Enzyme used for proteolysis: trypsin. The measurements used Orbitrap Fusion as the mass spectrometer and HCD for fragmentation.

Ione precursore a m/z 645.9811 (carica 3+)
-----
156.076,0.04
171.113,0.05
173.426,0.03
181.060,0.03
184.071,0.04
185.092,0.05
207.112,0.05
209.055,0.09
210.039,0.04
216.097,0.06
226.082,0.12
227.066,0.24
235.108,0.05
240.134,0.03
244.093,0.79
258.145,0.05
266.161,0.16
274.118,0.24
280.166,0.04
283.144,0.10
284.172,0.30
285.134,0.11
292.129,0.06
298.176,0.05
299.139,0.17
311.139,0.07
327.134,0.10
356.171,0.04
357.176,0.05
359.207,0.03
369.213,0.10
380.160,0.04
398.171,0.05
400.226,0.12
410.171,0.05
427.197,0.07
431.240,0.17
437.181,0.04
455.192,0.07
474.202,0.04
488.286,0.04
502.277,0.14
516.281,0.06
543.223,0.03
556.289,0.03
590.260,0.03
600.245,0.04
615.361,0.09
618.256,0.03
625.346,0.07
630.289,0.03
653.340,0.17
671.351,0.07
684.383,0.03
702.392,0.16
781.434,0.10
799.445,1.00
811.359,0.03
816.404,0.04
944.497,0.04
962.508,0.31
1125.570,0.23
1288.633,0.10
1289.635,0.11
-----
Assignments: y2+ at 284.172, y3+ at 431.240, y4+ at 502.277, y5+ at 615.361, y6+ at 702.392, y7+ at 799.445, y7++ at 400.226, y8+ at 962.508, y9+ at 1125.570, y10+ at 1288.633, b2+ at 244.093, b3+ at 357.176, b7+ at 811.359, y2-H2O+ at 266.161, y6-H2O+ at 684.383, y7-H2O+ at 781.434, y8-H2O+ at 944.497, b2-H2O+ at 226.082, b2-NH3+ at 227.066, b6-H2O+ at 630.289, a2+ at 216.097, int. IG at 171.113, int. PS at 185.092, int. SF-CO at 207.112, int. SF at 235.108, int. IGS-H2O at 240.134, int. IGS at 258.145, int. GSF-H2O at 274.118, int. PSL-H2O at 280.166, int. FY-CO at 283.144, int. FH at 285.134, int. GSF at 292.129, int. PSL at 298.176, int. YY-CO at 299.139, int. FY at 311.139, int. YY at 327.134, int. AFH at 356.171, int. PSLA at 369.213, int. SFY-H2O at 380.160, int. SFY at 398.171, int. GSFY at 455.192, int. FYY at 474.202, int. PSLAF at 516.281, int. PSLAFH at 653.340, y10+ 13C at 1289.635
Match: DQIGSFYYYPSLAFHK
Confidence: very high
Competing matches: none found
Theoretical neutral mass: 1934.9203 Da | Explained intensity: 88% | Source protein: Uncharacterized protein (BVRB_008230, A0A0J8B2U8) | Location: 116-131 | Neutral mass: 1934.921 Da